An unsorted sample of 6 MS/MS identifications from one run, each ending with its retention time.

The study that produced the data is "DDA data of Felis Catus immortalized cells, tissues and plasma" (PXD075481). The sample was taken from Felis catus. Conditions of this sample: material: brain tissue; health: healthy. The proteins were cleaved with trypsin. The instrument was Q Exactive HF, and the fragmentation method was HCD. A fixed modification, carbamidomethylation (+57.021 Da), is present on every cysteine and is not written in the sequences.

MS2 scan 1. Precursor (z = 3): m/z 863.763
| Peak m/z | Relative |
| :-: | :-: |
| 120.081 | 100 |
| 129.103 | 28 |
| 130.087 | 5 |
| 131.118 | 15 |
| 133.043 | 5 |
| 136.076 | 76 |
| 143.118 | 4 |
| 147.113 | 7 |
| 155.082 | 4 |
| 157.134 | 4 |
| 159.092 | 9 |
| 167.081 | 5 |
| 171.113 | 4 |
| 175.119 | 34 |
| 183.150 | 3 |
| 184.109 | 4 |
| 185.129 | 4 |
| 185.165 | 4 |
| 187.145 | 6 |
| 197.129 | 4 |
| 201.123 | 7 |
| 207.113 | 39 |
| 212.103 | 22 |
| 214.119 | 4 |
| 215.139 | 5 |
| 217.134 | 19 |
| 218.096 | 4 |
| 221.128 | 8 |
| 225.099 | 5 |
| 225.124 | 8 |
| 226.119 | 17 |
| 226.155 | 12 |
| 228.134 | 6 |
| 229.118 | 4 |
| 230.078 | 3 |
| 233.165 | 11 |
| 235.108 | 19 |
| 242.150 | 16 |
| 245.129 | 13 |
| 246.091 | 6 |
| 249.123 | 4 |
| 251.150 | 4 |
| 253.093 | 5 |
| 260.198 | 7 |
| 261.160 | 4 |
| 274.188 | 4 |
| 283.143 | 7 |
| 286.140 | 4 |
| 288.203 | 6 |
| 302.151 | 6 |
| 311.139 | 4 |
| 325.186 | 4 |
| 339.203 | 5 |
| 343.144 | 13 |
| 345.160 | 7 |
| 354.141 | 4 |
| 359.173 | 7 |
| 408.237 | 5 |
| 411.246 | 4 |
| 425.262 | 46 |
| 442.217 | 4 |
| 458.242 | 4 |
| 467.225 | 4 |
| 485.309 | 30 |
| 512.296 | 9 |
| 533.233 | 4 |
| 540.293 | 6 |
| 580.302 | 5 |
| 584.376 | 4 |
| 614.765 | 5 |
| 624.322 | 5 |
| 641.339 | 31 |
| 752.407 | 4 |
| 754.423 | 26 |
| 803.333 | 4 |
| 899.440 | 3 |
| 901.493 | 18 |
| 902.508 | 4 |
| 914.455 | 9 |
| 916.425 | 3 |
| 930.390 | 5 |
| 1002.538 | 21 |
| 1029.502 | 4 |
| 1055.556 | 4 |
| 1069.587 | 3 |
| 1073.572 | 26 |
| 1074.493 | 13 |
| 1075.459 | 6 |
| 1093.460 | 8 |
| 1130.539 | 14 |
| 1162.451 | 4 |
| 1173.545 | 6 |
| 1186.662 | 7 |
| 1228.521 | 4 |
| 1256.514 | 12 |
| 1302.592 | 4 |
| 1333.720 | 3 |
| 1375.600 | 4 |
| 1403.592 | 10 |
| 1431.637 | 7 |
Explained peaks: y1 = 175.119 | y2 = 288.203 | y3 = 425.262 | y4 = 540.293 | y5 = 641.339 | y6 = 754.423 | y7 = 901.493 | y8 = 1002.538 | y9 = 1073.572 | y10 = 1186.662 | y11 = 1333.720 | b2 = 242.150 | b8 = 930.390 | b9 = 1093.460 | b10 = 1256.514 | b11 = 1403.592 | y3-NH3 = 408.237 | y9-H2O = 1055.556 | b2-NH3 = 225.124 | b9-H2O = 1075.459 | b18-NH3 2+ = 1074.493 | a10 = 1228.521 | a11 = 1375.600 | internal-IA-CO = 157.134 | internal-IA = 185.129 | internal-IT-CO = 187.145 | internal-IT-H2O = 197.129 | internal-IT = 215.139 | internal-TF-CO = 221.128 | internal-HS = 225.099 | internal-FI-CO = 233.165 | internal-TF = 249.123 | internal-HI = 251.150 | internal-DH = 253.093 | internal-FI = 261.160 | internal-YF-CO = 283.143 | internal-YF = 311.139 | internal-TDH = 354.141 | internal-ITDH = 467.225 | imm F = 120.081 | imm Y = 136.076
Likeliest peptide: LQEGYDHSYYFIATFITDHIR
Estimated probability: 99%
RT: 139.7 min

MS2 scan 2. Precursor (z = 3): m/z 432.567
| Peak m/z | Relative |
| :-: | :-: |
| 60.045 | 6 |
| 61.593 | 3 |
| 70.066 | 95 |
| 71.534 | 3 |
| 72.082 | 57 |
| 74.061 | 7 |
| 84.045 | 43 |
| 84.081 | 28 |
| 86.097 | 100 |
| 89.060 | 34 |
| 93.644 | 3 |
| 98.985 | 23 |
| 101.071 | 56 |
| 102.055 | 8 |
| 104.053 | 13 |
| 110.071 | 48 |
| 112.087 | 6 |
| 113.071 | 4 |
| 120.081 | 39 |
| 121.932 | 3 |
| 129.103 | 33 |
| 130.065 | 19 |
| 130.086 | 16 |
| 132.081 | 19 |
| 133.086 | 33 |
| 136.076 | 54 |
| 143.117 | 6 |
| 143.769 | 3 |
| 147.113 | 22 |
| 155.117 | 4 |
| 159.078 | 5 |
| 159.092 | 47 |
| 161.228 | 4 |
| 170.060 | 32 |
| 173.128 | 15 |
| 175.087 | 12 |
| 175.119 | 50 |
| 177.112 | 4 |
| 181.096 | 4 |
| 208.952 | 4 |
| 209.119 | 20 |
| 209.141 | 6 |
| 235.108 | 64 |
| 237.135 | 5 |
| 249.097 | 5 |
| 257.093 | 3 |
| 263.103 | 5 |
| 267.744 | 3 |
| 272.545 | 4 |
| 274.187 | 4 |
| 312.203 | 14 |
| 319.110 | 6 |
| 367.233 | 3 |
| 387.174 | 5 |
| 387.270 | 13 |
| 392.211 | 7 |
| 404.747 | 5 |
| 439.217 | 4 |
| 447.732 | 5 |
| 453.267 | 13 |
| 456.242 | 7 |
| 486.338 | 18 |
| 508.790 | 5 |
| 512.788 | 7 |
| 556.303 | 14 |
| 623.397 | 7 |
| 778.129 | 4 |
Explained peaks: y1 = 175.119 | y2 = 274.187 | y3 = 387.270 | y4 = 486.338 | y5 = 623.397 | y5 2+ = 312.203 | y7 2+ = 404.747 | y8 2+ = 453.267 | b2 = 263.103 | y9-NH3 2+ = 508.790 | a2 = 235.108 | internal-HV-CO = 209.141 | internal-HV = 237.135 | imm P = 70.066 | imm V = 72.082 | imm Q-NH3 = 84.045 | imm L/I = 86.097 | imm Q = 101.071 | imm H = 110.071 | imm R-NH3 = 112.087 | imm F = 120.081
Likeliest peptide: DFQPGQHVIVR
Estimated probability: 99%
RT: 36.0 min

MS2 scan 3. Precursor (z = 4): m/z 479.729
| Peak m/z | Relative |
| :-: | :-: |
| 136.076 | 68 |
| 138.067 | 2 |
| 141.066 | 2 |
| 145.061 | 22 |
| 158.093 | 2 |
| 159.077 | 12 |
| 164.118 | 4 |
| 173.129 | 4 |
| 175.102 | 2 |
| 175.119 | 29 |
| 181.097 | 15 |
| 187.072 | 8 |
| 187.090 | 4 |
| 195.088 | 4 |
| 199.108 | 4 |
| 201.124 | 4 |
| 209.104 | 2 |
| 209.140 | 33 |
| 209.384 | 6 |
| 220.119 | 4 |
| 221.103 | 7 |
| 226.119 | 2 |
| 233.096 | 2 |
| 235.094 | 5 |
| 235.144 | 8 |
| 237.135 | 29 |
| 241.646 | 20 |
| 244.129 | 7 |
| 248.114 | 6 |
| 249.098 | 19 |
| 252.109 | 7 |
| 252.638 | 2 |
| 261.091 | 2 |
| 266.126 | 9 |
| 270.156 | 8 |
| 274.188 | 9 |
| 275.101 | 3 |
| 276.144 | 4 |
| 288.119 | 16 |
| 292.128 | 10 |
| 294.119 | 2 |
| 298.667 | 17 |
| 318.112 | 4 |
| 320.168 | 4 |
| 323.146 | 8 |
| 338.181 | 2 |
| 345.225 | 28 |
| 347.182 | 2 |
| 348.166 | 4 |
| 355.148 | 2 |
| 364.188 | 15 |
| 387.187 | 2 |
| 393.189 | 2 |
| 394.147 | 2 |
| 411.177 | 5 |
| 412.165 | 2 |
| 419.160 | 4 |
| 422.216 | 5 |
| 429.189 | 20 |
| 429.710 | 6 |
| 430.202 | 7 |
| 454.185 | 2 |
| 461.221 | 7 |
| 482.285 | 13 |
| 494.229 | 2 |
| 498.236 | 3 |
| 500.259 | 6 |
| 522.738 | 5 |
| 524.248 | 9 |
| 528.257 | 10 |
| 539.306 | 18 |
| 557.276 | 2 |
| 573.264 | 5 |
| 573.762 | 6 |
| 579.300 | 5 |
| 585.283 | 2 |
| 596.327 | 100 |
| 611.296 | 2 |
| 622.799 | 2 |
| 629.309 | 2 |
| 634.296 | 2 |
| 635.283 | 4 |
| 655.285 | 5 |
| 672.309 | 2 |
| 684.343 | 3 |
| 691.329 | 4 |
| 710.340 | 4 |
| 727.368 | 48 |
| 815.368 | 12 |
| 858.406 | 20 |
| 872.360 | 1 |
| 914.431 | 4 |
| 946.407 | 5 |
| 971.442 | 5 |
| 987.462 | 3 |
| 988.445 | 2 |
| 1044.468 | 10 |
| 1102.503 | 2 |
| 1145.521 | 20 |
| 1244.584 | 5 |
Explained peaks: y1 = 175.119 | y2 = 274.188 | y3 = 345.225 | y4 = 482.285 | y4 2+ = 241.646 | y5 = 539.306 | y5 2+ = 270.156 | y6 = 596.327 | y6 2+ = 298.667 | y7 = 727.368 | y7 2+ = 364.188 | y8 = 858.406 | y8 2+ = 429.710 | y9 2+ = 494.229 | y10 = 1044.468 | y10 2+ = 522.738 | y11 = 1145.521 | y11 2+ = 573.264 | y12 = 1244.584 | y12 2+ = 622.799 | y13 2+ = 691.329 | y13 3+ = 461.221 | b2 = 145.061 | b3 = 244.129 | b6 = 672.309 | y1-NH3 = 158.093 | y6-NH3 = 579.300 | y7-NH3 = 710.340 | b3-H2O = 226.119 | b6-NH3 = 655.285 | internal-TG-H2O = 141.066 | internal-TG = 159.077 | internal-VT-CO = 173.129 | internal-GE = 187.072 | internal-GH = 195.088 | internal-VT = 201.124 | internal-HA = 209.104 | internal-HV-CO = 209.140 | internal-EM-CO = 233.096 | internal-HV = 237.135 | internal-GGH = 252.109 | internal-EM = 261.091 | internal-QH = 266.126 | internal-TGE = 288.119 | internal-YQ = 292.128 | internal-GEM = 318.112 | internal-GGHA = 323.146 | internal-HVT = 338.181 | internal-VTGE = 387.187 | internal-TGEM = 419.160 | internal-YQH = 429.189 | internal-VYQH = 528.257 | imm Y = 136.076 | y11 2+ M+1 = 573.762
Likeliest peptide: SGVYQHVTGEMMGGHAVR
Estimated probability: 99%
RT: 47.7 min

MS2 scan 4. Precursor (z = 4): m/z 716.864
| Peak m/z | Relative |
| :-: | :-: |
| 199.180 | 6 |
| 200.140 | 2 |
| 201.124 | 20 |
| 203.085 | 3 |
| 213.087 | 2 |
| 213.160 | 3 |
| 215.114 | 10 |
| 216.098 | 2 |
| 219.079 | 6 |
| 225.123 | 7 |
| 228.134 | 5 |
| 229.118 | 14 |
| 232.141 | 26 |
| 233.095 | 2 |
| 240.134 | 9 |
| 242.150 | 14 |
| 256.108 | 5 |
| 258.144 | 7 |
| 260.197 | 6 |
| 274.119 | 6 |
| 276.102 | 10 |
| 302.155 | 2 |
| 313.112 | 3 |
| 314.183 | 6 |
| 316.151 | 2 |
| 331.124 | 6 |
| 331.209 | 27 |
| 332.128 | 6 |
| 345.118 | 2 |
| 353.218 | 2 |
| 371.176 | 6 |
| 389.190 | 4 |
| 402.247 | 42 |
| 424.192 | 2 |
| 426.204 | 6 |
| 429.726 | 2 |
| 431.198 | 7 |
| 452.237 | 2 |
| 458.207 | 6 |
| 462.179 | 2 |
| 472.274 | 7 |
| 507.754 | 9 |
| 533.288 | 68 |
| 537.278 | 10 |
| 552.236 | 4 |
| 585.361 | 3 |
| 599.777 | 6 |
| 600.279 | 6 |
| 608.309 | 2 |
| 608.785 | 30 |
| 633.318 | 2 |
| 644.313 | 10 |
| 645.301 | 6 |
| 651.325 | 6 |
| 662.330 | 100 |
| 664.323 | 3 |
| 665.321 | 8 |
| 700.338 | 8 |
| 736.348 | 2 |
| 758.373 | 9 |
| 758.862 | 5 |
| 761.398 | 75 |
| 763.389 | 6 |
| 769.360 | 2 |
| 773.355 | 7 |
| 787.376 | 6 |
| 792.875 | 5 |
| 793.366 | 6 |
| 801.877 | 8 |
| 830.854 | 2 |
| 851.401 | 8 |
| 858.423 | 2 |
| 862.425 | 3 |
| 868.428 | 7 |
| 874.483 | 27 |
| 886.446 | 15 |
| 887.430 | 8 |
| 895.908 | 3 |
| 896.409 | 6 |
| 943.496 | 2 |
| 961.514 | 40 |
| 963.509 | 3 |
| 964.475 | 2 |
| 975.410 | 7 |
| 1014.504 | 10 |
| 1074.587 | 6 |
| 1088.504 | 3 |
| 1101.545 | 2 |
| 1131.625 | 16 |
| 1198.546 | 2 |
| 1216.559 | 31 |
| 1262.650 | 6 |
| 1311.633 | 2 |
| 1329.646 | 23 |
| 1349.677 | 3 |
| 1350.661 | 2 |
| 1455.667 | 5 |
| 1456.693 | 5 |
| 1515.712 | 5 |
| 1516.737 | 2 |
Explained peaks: y2 = 232.141 | y3 = 331.209 | y4 = 402.247 | y5 = 533.288 | y6 = 662.330 | y7 = 761.398 | y8 = 874.483 | y9 = 961.514 | y10 = 1074.587 | y11 = 1131.625 | y12 = 1262.650 | b2 = 242.150 | b5 = 537.278 | b6 = 700.338 | b7 = 787.376 | b8 = 886.446 | b9 = 1014.504 | b9 2+ = 507.754 | b10 = 1101.545 | b11 = 1216.559 | b11 2+ = 608.785 | b12 = 1329.646 | b12 2+ = 665.321 | b13 = 1515.712 | b13 2+ = 758.373 | b14 2+ = 801.877 | b16 2+ = 895.908 | y2-NH3 = 215.114 | y3-NH3 = 314.183 | y6-H2O = 644.313 | y6-NH3 = 645.301 | y9-H2O = 943.496 | b2-NH3 = 225.123 | b7-H2O = 769.360 | b8-H2O = 868.428 | b11-H2O = 1198.546 | b11-H2O 2+ = 599.777 | b11-NH3 2+ = 600.279 | b12-H2O = 1311.633 | b14-H2O 2+ = 792.875 | b14-NH3 2+ = 793.366 | internal-VQ-CO = 200.140 | internal-LS = 201.124 | internal-MA = 203.085 | internal-LV = 213.160 | internal-QS = 216.098 | internal-SM = 219.079 | internal-VQ = 228.134 | internal-DI = 229.118 | internal-GLS-H2O = 240.134 | internal-WS-H2O = 256.108 | internal-GLS = 258.144 | internal-WS = 274.119 | internal-SMG = 276.102 | internal-MGL = 302.155 | internal-QSD-H2O = 313.112 | internal-SDI = 316.151 | internal-QSD = 331.124 | internal-EMA = 332.128 | internal-QGTH = 424.192 | internal-VEMA = 431.198 | internal-WSMG = 462.179
Likeliest peptide: LQGTHYSVQSDIWSMGLSLVEMAVGR
Estimated probability: 99%
RT: 197.1 min

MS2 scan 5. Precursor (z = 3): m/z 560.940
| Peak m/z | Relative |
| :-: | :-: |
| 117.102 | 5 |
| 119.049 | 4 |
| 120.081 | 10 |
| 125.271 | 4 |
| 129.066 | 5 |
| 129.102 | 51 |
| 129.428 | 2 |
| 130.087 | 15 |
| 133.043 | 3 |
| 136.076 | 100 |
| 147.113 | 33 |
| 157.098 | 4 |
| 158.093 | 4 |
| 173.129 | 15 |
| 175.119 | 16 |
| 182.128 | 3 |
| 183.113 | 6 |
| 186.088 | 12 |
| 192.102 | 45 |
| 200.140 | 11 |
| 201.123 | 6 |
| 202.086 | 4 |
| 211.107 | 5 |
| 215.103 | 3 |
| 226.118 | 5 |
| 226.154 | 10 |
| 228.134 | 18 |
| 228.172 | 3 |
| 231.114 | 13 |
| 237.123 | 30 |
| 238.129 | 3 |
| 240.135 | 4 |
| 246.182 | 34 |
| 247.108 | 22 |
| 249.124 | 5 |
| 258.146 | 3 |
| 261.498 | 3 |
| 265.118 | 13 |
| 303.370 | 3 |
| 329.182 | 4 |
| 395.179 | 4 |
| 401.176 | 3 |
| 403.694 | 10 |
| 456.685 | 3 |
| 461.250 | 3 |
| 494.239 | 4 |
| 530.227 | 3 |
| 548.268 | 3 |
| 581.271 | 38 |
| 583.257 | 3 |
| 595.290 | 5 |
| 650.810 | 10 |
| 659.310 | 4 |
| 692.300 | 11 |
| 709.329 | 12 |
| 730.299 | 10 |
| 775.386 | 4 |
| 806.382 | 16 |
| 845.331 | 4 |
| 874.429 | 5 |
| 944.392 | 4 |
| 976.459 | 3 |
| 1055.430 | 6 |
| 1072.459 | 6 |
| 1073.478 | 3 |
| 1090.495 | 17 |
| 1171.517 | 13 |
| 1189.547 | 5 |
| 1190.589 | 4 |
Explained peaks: y1 = 147.113 | y2 = 246.182 | y6 = 775.386 | y9 = 1090.495 | y10 = 1189.547 | y10 2+ = 595.290 | y11 2+ = 659.310 | b2 = 265.118 | y1-H2O = 129.102 | y1-NH3 = 130.087 | y2-H2O = 228.172 | y9-NH3 = 1073.478 | y11-NH3 2+ = 650.810 | b2-H2O = 247.108 | b12-H2O 2+ = 709.329 | a2 = 237.123 | internal-TV-CO = 173.129 | internal-TV-H2O = 183.113 | internal-VQ-CO = 200.140 | internal-TV = 201.123 | internal-VD = 215.103 | internal-VQ = 228.134 | internal-TVQ = 329.182 | internal-RED = 401.176 | imm Y = 136.076 | a2 M+1 = 238.129
Likeliest peptide: YTVQVDAEEREDVK
Estimated probability: 99%
RT: 36.6 min

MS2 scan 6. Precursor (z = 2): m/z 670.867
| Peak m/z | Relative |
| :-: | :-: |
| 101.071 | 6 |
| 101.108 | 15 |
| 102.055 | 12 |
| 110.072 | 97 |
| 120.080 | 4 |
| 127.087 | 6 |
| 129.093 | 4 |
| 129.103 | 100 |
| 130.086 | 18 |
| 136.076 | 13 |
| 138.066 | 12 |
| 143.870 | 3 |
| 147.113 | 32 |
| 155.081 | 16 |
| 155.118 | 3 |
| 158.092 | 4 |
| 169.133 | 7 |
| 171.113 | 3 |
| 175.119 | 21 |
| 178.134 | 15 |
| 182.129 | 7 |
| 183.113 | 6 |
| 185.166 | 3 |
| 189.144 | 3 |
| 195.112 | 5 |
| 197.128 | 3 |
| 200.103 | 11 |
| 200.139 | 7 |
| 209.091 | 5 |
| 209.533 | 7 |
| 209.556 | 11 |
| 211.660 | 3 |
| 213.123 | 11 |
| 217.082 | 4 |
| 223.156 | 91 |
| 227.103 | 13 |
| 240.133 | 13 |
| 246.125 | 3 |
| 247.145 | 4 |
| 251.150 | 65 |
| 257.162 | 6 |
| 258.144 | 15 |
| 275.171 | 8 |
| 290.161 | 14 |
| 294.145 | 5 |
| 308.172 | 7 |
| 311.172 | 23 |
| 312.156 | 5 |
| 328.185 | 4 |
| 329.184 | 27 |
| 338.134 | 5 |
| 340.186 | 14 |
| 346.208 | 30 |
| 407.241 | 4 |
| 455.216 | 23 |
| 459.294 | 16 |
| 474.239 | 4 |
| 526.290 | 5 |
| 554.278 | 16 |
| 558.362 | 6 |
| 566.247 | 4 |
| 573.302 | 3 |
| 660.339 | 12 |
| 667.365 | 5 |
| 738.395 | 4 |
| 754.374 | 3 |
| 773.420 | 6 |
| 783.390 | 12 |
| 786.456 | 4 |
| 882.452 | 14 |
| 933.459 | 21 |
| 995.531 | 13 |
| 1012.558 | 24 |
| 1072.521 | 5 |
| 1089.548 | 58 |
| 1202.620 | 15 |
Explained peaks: y1 = 147.113 | y2 = 275.171 | y3 = 346.208 | y4 = 459.294 | y5 = 558.362 | y9 = 1012.558 | b2 = 200.139 | b3 = 329.184 | b7 = 783.390 | b8 = 882.452 | b9 = 995.531 | y1-H2O = 129.103 | y1-NH3 = 130.086 | y2-H2O = 257.162 | y2-NH3 = 258.144 | b2-H2O = 182.129 | b2-NH3 = 183.113 | b3-H2O = 311.172 | b3-NH3 = 312.156 | a1 = 101.108 | internal-LDV = 328.185 | internal-PEL = 340.186 | internal-PELD = 455.216 | internal-PELDV = 554.278 | internal-PELDVI = 667.365 | imm Q = 101.071 | imm E = 102.055
Likeliest peptide: KAEPELDVIAQK
Estimated probability: 99%
Likely co-fragmented peptide: HLGVCISVANNR (2+, m/z 670.35): y1 = 175.119 | b2 = 251.150 | b3 = 308.172 | b4 = 407.241 | y4 = 474.239 | y6 = 660.339 | y8 = 933.459 | y10 = 1089.548
RT: 38.5 min